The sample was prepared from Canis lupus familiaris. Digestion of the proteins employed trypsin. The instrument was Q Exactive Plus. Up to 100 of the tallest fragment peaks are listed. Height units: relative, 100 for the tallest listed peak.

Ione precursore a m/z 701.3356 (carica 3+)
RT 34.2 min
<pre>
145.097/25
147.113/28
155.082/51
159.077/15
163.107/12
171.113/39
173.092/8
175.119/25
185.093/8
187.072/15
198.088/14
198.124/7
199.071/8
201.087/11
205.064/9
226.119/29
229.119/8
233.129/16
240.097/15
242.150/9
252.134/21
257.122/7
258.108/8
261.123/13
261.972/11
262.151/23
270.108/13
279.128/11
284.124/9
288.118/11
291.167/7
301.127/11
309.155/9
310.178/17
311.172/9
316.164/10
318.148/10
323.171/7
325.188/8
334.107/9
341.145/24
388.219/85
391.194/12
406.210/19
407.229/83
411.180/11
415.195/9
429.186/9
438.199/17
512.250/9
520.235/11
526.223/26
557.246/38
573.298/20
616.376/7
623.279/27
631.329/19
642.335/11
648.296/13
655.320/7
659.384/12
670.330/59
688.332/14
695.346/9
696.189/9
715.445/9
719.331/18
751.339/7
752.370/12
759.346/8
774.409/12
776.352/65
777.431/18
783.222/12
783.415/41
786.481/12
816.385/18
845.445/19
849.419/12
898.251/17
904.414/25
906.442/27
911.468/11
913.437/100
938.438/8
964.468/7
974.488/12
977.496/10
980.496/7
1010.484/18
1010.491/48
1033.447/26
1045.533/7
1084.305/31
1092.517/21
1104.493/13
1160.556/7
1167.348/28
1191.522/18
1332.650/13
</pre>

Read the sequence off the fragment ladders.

For precursor m/z 701.3356 and charge 3+: neutral mass 2100.985 Da.

With water plus a proton (19.018) as the starting point, the y ladder from the C-terminus reads:
y1 175.119: +156.101 = R
y2 262.151: +87.032 = S
y3 391.194: +129.043 = E
y4 520.235: +129.041 = E
y5 648.296: +128.061 = Q
y6 719.331: +71.035 = A
y7 776.352: +57.021 = G
y8 904.414: +128.062 = Q
y9 1033.447: +129.033 = E
y10 1104.493: +71.046 = A
y11 1191.522: +87.029 = S
Subtracting the last y ion from MH+: 910.47 = a gap of unknown composition

Take a proton (1.007) as the start and read the b series from the N-terminus:
b2 301.127: +300.120 = a gap (could be H + Y, or N + W, in either order)
b3 429.186: +128.059 = Q
b4 557.246: +128.060 = Q
b5 670.330: +113.084 = L/I
b6 783.415: +113.085 = L/I
b7 911.468: +128.053 = Q

These steps get as far as [gap 300.120]QQLLQSAEQGAQEESR, leaving the gaps open. Any L could be I.

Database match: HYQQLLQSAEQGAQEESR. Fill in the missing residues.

Gap 300.120 -> HY (300.122)
Total: 2100.982 Da calculated, 2100.985 Da from the precursor.

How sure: 0.99
Assignments:
y7	776.352
b5	670.330
b6	783.415
b4	557.246
y9	1033.447
y8	904.414
y1	175.119
y2	262.151
y11	1191.522
y6	719.331
y5	648.296
y10	1104.493
int(SAE-H2O)	270.108
y3	391.194
int(SAE)	288.118
b3-H2O	411.180
a5	642.335
b4 2+	279.128
y4	520.235
b7	911.468
b2	301.127
b3	429.186
b8-H2O	980.496
b11-NH3 2+	655.320
int(QGA)	257.122